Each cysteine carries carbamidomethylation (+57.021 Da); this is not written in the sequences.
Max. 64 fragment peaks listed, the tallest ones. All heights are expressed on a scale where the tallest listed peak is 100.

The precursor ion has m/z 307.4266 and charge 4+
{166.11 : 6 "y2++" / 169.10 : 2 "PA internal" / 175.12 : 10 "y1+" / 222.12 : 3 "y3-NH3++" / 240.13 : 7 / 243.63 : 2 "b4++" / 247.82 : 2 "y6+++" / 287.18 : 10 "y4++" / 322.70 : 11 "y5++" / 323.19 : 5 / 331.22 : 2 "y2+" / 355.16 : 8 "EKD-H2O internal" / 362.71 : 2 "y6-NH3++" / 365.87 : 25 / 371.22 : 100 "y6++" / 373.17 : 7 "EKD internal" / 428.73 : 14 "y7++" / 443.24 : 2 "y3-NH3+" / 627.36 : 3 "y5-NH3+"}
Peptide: IEKDPALERR
Match confidence: very high
Close rivals: none found
Formula: C52H91N17O17; Precursor mass error: -0.5 ppm; Bonds covered: 6 of 9

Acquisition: Protein cleavage by trypsin. Note that the instrument was Q Exactive.